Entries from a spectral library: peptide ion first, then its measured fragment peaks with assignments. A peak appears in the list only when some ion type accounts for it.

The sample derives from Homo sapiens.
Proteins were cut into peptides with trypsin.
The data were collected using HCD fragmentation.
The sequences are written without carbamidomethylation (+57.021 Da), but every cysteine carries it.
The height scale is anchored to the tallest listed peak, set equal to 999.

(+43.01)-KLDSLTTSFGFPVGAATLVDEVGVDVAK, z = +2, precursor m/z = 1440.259
129.103|142 = y1-H2O+
147.113|91 = y1+
218.150|173 = y2+
317.219|247 = y3+
371.194|74 = int VGVD
383.193|141 = b3-NH3+
400.220|156 = b3+
429.235|80 = int LDSL
432.246|299 = y4+
487.252|62 = b4+
531.316|94 = y5+
583.311|71 = b5-NH3+
588.336|601 = y6+
600.337|93 = b5+
683.368|60 = b6-H2O+
684.364|69 = b6-NH3+
687.405|241 = y7+
701.388|92 = b6+
784.422|60 = b7-H2O+
785.410|65 = b7-NH3+
802.430|79 = b7+
816.447|288 = y8+
931.475|377 = y9+
1019.513|60 = b9-NH3+
1030.542|268 = y10+
1036.529|68 = b9+
1143.625|152 = y11+
1212.630|84 = a11+
1222.607|74 = b11-H2O+
1223.605|142 = b11-NH3+
1240.625|196 = b11+
1244.678|199 = y12+
1315.712|225 = y13+
1386.745|81 = y14+
1431.746|313 = parent-NH3++
1436.745|75 = b13+
1443.773|411 = y15+
1639.894|999 = y17+
1786.960|101 = y18+
1843.982|352 = y19+
1991.057|110 = y20+
2078.083|117 = y21+
2179.134|63 = y22+
Assignment confidence: firm, 99%

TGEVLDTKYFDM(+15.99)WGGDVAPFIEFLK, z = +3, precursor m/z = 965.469
102.055|193 = Imm-E
120.081|382 = Imm-F
129.102|408 = y1-H2O+
130.087|99 = y1-NH3+
131.082|167 = a2+
136.076|234 = Imm-Y
141.102|59 = int AP-CO
147.113|197 = y1+
159.076|627 = b2+
159.092|537 = Imm-W
169.097|65 = int AP
185.165|111 = int VL-CO
187.071|179 = int GE
201.123|149 = int EV-CO
213.160|60 = int VL
215.139|73 = int IE-CO
217.082|60 = int DT
217.133|179 = int PF-CO
229.118|247 = int EV
230.150|65 = int TK
233.165|120 = int FI-CO
243.135|76 = int IE
245.129|348 = int PF
260.124|75 = a3+
260.198|109 = y2+
261.159|60 = int FI
263.069|60 = int DM(+15.99)
270.108|100 = b3-H2O+
286.140|121 = int GEV
288.119|999 = b3+
316.164|54 = int APF
358.213|150 = int PFI
359.191|145 = a4+
369.176|58 = b4-H2O+
387.187|268 = b4+
390.205|86 = int FIE
407.265|166 = y3+
416.154|77 = int WGGD
472.275|55 = a5+
487.258|225 = int PFIE
500.272|57 = b5+
518.296|56 = y4-H2O+
536.310|193 = y4+
634.325|160 = int PFIEF
649.394|101 = y5+
747.414|80 = int PFIEFL
893.514|497 = y7+
1063.628|78 = y9+
1235.659|74 = y11+
1292.692|124 = y12+
Assignment confidence: firm, 99%

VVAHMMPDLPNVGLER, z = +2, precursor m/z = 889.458
102.055|16 = Imm-E
110.072|136 = Imm-H
171.149|20 = a2+
175.119|79 = y1+
181.109|42 = int AH-CO
199.144|25 = b2+
209.104|73 = int AH
269.107|64 = int HM
308.172|24 = int VAH
340.144|89 = int AHM
379.246|121 = a4+
400.149|33 = int HMM
407.240|213 = b4+
439.214|33 = int VAHM
471.184|38 = int AHMM
474.267|19 = y4+
510.287|71 = a5+
538.281|244 = b5+
641.327|48 = a6+
669.322|155 = b6+
754.871|82 = y13++
784.432|113 = y7+
790.390|42 = y14++
839.918|999 = y15++
880.447|21 = parent-H2O++
880.948|26 = parent-NH3++
881.400|21 = b8+
897.515|239 = y8+
994.487|18 = b9+
1012.544|32 = y9+
1092.564|20 = y10-NH3+
1109.596|604 = y10+
1240.638|292 = y11+
1371.678|194 = y12+
1508.727|23 = y13+
Assignment confidence: firm, 99%

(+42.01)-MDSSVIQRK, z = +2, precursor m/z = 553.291
129.103|337 = y1-H2O+
130.087|121 = y1-NH3+
146.064|652 = a1+
147.113|218 = y1+
174.059|810 = b1+
175.072|107 = int SS
242.150|66 = int IQ
289.087|609 = b2+
303.215|163 = y2+
322.218|88 = y5++
348.122|67 = a3+
358.108|229 = b3-H2O+
365.732|253 = y6++
376.117|142 = b3+
409.250|626 = y7++
431.274|412 = y3+
445.141|470 = b4-H2O+
457.757|66 = y8-H2O++
466.764|581 = y8++
544.210|200 = b5-H2O+
544.283|304 = parent-H2O++
544.358|999 = y4+
643.429|647 = y5+
730.460|836 = y6+
817.491|612 = y7+
914.512|103 = y8-H2O+
915.497|127 = y8-NH3+
932.519|980 = y8+
Assignment confidence: firm, 99%